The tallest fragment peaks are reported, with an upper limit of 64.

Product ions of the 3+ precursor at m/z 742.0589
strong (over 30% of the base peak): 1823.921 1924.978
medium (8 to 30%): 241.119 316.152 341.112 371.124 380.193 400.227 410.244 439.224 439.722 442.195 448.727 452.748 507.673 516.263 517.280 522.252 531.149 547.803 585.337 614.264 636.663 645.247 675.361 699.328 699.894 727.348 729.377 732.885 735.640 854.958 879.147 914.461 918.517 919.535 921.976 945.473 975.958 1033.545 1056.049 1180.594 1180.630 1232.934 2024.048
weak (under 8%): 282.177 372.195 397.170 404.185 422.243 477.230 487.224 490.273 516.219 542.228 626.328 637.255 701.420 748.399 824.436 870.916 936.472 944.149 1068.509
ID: LSVTDGGVTTLFN(deam)GTGRPGVFK (confidence 0.90)
Modifications: deamidation on N13; Mass error: +0.6 ppm; Cleavages seen: 9 of 21; From protein: Penicillin-binding protein (CCNA_02190, A0A0H3CA22); Protein's organism: Caulobacter vibrioides; Precursor neutral mass: 2223.155 Da
Interpreted peaks: b3-H2O = 282.18, internal VTD = 316.15, y8-H2O(2+) = 422.24, b5 = 516.26, y10(2+) = 517.28, b8 = 729.38, y14(2+) = 748.40, y17(2+) = 854.96, y9 = 918.52, y10 = 1033.55, y21(2+) = 1056.05, y11 = 1180.59, y18 = 1823.92, y19 = 1924.98, y20 = 2024.05

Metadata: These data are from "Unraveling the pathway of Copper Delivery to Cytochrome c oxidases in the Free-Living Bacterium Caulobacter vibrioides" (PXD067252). This one is from Caulobacter vibrioides NA1000. The sample: strain: NA1000; material: whole cells. The proteins underwent trypsin digestion. The instrument used was timsTOF Pro.